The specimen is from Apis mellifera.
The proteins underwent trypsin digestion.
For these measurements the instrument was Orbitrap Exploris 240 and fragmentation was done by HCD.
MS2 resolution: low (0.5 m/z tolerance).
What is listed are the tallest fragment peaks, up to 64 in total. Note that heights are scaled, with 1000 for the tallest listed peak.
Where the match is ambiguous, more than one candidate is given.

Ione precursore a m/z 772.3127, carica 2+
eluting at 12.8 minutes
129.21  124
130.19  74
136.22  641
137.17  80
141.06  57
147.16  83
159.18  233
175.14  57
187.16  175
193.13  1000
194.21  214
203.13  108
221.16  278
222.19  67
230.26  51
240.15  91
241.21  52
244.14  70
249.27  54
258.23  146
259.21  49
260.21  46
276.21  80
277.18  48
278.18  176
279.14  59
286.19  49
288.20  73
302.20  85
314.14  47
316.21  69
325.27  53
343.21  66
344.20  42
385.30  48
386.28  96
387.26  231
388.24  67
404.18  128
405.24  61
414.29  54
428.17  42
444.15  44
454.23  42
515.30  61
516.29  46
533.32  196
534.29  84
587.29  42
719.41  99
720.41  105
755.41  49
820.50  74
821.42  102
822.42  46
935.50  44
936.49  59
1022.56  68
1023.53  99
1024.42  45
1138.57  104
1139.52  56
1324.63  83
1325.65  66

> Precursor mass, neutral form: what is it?
Taking the proton mass 1.00728 off the m/z and then multiplying by 2 gives 1542.611 Da.

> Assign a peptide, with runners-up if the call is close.
GYGEDSDTWEQEK (confidence 0.99)

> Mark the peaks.
129.21 y1-H2O
136.22 imm Y
147.16 y1
159.18 imm W
193.13 a2
203.13 b2-H2O
221.16 b2
258.23 y2-H2O
276.21 y2
278.18 b3
386.28 y3-H2O
387.26 y3-NH3
388.24 y3-NH3 isotope
404.18 y3
515.30 y4-H2O
533.32 y4
534.29 y4 isotope
719.41 y5
820.50 y6
935.50 y7
1022.56 y8

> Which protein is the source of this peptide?
Chromobox protein homolog 5 (727263, A0A7M7LIJ1), residues 146 to 158.

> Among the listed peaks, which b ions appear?
b2 and b3.